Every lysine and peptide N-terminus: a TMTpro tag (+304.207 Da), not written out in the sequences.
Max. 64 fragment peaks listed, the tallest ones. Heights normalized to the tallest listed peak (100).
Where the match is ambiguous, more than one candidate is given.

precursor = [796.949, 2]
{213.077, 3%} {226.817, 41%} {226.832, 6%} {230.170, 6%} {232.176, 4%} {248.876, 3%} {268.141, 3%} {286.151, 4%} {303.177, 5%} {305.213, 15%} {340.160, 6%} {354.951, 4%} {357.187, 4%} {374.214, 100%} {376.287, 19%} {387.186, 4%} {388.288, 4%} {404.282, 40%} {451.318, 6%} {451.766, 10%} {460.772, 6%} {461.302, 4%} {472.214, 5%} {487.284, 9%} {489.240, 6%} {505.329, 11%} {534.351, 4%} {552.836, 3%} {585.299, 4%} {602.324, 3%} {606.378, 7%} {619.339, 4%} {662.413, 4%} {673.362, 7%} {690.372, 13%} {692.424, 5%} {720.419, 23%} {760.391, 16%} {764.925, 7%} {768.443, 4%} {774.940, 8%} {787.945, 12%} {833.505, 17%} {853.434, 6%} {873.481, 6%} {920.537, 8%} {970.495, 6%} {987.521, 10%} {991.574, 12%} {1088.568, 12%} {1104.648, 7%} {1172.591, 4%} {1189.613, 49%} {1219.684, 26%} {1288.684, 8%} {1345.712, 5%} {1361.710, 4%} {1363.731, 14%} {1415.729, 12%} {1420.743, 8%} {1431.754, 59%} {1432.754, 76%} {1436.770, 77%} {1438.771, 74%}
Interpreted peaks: 286.151 (y2-NH3), 303.177 (y2), 305.213 (intact tag), 357.187 (y3-NH3), 374.214 (y3), 376.287 (a1), 387.186 (internal SALN[Deamidated]), 404.282 (b1), 472.214 (y4-NH3), 489.240 (y4), 505.329 (b2), 585.299 (y5-NH3), 602.324 (y5), 606.378 (b3), 673.362 (y6), 692.424 (a4), 720.419 (b4), 760.391 (y7), 787.945 (prec-H2O²⁺), 833.505 (b5), 873.481 (y8), 920.537 (b6), 970.495 (y9-NH3), 987.521 (y9), 991.574 (b7), 1088.568 (y10), 1104.648 (b8), 1172.591 (y11-NH3), 1189.613 (y11), 1219.684 (b9)
Best match: VTTNISALN[Deamidated]AQR
Assignment confidence: tentative
Next best: VTTNISAIN[Deamidated]AQR - tentative
These differ only by I and L, which have the same mass.
Precursor neutral mass: 1591.883 Da

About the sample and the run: Digestion: trypsin. The peptides were measured on Orbitrap Fusion Lumos.